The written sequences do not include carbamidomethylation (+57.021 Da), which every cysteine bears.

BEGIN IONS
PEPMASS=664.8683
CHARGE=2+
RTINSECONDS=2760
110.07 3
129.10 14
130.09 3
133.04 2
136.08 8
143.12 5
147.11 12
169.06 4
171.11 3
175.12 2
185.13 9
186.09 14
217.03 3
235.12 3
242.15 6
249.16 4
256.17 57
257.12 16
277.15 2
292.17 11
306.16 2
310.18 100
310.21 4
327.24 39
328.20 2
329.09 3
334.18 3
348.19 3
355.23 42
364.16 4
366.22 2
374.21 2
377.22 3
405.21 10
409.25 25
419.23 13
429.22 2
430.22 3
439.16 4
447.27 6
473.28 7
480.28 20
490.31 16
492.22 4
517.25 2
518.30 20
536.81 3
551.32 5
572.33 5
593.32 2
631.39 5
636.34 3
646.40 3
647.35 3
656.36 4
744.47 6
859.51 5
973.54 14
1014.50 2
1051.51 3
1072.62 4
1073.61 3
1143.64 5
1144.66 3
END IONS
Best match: GQAVNDLITNRK
Confidence: firm, 99%
Modified residues: none
Elemental formula: C55H97N19O19
Theoretical neutral mass: 1327.7208 Da
Mass error: +0.9 ppm
Backbone bonds with an ion: 8 of 11
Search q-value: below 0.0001
Protein match: Carboxylesterase 1F (Ces1f, Q91WU0)
Position in protein: 94-105
Taxon: Mus musculus
Order not fixed by the main ion series: G1-Q2, T9-R11
Assignments:
518.30: y4
257.12: b3
973.54: y8
129.10: y1-18
186.09: b2
147.11: y1
744.47: y6
1143.64: y10
572.33: y10^2
631.39: y5
859.51: y7
656.36: precursor-17^2
169.06: b2-17
1072.62: y9
130.09: y1-17
536.81: y9^2

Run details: The biological source of the sample is Mus musculus. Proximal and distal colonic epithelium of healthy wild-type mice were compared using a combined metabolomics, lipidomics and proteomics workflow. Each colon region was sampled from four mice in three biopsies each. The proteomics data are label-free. The sample: genotype: wild type; health: healthy. The proteins were cleaved with trypsin. Acquisition details: instrument Q Exactive HF-X, fragmentation HCD.